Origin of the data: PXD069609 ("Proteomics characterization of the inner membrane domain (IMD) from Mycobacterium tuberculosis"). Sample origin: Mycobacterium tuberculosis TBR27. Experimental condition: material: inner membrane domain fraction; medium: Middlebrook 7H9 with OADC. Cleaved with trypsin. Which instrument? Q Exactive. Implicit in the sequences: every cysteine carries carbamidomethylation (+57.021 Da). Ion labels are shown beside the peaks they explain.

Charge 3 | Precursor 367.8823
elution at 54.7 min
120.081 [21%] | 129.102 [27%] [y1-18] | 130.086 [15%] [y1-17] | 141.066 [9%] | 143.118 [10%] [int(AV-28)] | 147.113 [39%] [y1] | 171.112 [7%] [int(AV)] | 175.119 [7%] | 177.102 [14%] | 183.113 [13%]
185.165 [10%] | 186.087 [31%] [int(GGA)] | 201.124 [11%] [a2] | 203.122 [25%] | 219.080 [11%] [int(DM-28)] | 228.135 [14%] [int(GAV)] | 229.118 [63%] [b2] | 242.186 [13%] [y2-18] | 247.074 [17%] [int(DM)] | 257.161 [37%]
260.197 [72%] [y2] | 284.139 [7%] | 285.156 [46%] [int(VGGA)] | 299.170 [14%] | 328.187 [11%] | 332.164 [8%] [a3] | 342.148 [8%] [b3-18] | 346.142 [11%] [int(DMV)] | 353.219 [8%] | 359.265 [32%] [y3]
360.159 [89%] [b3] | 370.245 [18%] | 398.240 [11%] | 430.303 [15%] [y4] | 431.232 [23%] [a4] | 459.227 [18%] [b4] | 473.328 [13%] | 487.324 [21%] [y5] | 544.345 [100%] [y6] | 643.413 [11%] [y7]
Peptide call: LDMVVGGAVLK
How sure: high, 99%
Calculated mass: 1100.6264 Da | Error: -1.2 ppm | Share of listed intensity explained: 77% | Backbone bonds with an ion: 9 of 10 | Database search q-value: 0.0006